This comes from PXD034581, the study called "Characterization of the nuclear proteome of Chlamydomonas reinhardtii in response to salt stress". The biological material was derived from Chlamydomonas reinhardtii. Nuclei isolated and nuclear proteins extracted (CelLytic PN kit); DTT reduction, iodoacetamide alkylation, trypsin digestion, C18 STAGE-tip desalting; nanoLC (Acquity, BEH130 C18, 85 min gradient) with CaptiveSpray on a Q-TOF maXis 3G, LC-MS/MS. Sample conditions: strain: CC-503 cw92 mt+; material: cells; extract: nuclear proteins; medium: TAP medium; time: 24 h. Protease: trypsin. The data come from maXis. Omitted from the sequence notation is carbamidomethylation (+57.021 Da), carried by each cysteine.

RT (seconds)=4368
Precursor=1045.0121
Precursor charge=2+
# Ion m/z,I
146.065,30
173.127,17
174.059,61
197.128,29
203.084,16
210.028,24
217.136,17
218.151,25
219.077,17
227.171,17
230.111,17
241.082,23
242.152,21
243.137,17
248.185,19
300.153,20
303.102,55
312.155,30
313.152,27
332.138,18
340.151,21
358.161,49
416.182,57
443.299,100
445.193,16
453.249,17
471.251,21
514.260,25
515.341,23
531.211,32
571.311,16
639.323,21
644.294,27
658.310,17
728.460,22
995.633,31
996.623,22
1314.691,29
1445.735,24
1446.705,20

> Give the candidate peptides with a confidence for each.
(+42.01)-MEIDIMEDVENITAPKAK (0.99)

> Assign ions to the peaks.
443.299 -> y4, 174.059 -> b1, 416.182 -> b3, 303.102 -> b2, 358.161 -> int. EID, 531.211 -> b4, 146.065 -> a1, 1314.691 -> y12, 644.294 -> b5, 218.151 -> y2, 1445.735 -> y13, 728.460 -> y7, 340.151 -> int. EID-H2O

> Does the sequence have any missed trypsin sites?
1 missed: after K16.

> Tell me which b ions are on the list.
b1, b2, b3, b4 and b5.

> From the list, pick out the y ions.
y2, y4, y7, y12 and y13.